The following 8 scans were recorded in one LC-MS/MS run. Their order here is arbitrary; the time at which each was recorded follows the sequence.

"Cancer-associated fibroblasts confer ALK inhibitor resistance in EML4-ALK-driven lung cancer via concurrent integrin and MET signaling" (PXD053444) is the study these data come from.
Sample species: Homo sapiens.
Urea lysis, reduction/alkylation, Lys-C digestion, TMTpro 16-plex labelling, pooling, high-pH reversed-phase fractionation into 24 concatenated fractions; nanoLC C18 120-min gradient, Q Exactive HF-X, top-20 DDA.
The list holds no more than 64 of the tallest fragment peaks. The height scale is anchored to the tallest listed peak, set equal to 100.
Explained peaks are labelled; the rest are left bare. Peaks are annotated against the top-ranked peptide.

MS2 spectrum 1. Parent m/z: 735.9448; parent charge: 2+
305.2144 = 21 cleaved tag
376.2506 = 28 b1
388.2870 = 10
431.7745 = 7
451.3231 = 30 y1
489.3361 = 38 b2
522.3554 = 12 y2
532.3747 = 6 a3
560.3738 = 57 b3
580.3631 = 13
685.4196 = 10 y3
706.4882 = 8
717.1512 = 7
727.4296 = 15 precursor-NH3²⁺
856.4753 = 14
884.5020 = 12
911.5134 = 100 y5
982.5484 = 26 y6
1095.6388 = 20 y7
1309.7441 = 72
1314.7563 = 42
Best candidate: [TMTpro]-ALAPEYAK[TMTpro], very strong, 99%
Eluted at 46.5 min

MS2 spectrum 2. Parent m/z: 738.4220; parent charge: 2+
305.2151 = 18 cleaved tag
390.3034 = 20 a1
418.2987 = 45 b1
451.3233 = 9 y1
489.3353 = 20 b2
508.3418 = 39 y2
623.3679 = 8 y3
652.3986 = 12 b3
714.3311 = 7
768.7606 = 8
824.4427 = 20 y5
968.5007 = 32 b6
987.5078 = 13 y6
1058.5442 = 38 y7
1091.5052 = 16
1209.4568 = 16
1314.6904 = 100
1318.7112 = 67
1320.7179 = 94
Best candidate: [TMTpro]-IAYSNDGK[TMTpro], very strong, 99%
Eluted at 41.2 min

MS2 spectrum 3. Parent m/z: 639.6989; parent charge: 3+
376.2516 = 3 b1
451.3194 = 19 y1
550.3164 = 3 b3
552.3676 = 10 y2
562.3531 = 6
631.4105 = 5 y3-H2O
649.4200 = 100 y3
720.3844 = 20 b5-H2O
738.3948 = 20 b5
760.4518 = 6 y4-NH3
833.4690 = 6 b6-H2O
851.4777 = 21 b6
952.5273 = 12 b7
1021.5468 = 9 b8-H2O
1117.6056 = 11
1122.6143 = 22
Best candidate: [TMTpro]-ASSTSLTSTQPTK[TMTpro], very strong, 99%
Eluted at 39.5 min

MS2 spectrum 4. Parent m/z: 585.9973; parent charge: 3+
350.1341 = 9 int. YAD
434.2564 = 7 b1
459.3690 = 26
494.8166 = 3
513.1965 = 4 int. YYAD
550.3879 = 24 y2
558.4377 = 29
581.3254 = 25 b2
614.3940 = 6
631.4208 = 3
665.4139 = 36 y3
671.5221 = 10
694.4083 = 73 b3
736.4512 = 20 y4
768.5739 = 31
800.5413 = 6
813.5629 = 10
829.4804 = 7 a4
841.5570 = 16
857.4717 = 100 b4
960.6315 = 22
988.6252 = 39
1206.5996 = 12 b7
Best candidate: [TMTpro]-EFIYYADVK[TMTpro], very strong, 99%
Eluted at 63.0 min

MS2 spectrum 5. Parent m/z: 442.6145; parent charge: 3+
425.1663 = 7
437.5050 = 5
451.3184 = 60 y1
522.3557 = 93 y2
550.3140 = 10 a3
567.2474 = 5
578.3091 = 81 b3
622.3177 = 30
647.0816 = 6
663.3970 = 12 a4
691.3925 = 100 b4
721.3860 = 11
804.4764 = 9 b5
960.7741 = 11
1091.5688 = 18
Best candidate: [TMTpro]-SGELLAK[TMTpro], strong, 95%
Eluted at 45.8 min

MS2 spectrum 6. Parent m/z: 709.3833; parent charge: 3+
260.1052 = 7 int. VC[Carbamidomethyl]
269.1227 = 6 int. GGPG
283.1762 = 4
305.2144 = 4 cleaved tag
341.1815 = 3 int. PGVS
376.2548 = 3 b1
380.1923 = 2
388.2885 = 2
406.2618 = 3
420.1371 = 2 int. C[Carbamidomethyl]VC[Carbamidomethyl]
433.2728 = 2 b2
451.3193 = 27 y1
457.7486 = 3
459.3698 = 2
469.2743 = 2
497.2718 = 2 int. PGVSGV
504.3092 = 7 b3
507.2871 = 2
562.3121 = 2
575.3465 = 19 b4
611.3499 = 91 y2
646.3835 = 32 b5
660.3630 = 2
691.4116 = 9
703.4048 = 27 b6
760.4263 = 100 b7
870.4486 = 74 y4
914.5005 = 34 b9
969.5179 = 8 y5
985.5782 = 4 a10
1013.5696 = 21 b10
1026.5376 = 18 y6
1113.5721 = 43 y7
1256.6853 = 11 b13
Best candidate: [TMTpro]-AGAAAGGPGVSGVC[Carbamidomethyl]VC[Carbamidomethyl]K[TMTpro], very strong, 99%
Eluted at 46.6 min

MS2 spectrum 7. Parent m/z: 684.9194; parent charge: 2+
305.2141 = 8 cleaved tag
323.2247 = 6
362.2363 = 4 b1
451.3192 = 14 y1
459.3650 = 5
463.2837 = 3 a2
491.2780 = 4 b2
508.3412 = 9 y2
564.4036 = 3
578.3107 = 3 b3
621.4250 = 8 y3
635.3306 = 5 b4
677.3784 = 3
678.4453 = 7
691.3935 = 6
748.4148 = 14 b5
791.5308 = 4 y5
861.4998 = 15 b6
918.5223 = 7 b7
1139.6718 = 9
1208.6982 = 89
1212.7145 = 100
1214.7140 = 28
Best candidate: [TMTpro]-GESGILGK[TMTpro], very strong, 99%
Eluted at 46.1 min

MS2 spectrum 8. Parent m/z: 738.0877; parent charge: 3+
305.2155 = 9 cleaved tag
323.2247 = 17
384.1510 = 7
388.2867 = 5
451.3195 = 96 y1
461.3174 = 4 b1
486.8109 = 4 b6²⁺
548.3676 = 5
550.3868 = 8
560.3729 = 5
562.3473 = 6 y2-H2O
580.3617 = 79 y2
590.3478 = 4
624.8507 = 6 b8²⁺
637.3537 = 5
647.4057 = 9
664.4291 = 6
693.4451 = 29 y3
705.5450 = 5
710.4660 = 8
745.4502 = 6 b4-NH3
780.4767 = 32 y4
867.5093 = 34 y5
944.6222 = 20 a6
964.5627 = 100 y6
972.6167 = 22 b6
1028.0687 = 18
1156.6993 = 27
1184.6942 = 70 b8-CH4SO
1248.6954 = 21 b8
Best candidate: [TMTpro]-RITSPLM[Oxidation]EPSSIEK[TMTpro], very strong, 99%
Eluted at 47.5 min